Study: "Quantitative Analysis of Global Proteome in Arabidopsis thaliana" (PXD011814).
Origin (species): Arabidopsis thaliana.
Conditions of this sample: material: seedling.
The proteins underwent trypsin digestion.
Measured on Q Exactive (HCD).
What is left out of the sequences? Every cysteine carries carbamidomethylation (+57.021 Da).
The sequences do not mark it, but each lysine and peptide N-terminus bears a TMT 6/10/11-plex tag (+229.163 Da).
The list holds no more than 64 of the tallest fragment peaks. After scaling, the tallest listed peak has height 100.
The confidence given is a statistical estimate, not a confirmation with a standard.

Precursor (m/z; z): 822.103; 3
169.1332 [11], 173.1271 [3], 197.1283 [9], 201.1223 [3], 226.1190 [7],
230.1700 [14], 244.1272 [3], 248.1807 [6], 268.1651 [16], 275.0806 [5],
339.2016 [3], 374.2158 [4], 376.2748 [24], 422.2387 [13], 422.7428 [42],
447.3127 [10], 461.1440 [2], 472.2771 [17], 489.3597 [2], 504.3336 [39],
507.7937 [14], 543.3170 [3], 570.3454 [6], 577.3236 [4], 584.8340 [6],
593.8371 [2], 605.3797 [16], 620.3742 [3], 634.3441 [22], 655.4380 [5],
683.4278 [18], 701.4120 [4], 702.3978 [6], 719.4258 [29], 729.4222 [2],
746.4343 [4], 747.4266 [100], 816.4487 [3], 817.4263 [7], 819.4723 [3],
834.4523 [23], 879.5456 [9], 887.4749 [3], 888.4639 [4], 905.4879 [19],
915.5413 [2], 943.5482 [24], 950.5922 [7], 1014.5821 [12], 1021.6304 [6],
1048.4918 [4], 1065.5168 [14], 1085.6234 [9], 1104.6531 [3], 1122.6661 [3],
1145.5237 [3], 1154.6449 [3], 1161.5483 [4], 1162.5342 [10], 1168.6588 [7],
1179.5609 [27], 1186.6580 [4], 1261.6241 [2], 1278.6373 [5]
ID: M(ox)SLGLPVAATVNCADNTGAK
How sure: 99%
Modifications: oxidation on M1; Chemical formula: C98[13C]8H180N26[15N]2O34S2; Monoisotopic mass: 2463.2867 Da; Explained intensity: 80%; Bond coverage: 16 of 19; Precursor neutral mass: 2463.287 Da; Order not shown by the fragments: M1-L3, P6-V7
Explained peaks: 169.13 internal PV-CO; 173.13 internal SL-CO; 197.13 internal PV; 201.12 internal SL; 226.12 internal AAT-H2O; 230.17 cleaved tag; 244.13 internal AAT; 268.17 internal GLP; 275.08 internal NC; 339.20 internal PVAA; 376.27 y1; 447.31 y2; 461.14 internal NCAD; 504.33 y3; 570.35 b4-CH4SO; 577.32 b3; 605.38 y4; 634.34 b4; 683.43 b5-CH4SO; 701.41 y5-H2O; 702.40 y5-NH3; 719.43 y5; 729.42 b5-H2O; 747.43 b5; 816.45 y6-H2O; 817.43 y6-NH3; 834.45 y6; 879.55 b7-CH4SO; 887.47 y7-H2O; 888.46 y7-NH3; 905.49 y7; 943.55 b7; 950.59 b8-CH4SO; 1014.58 b8; 1021.63 b9-CH4SO; 1048.49 y8-NH3; 1065.52 y8; 1085.62 b9; 1122.67 b10-CH4SO; 1161.55 y9-H2O; 1162.53 y9-NH3; 1168.66 b10-H2O; 1179.56 y9; 1186.66 b10; 1278.64 y10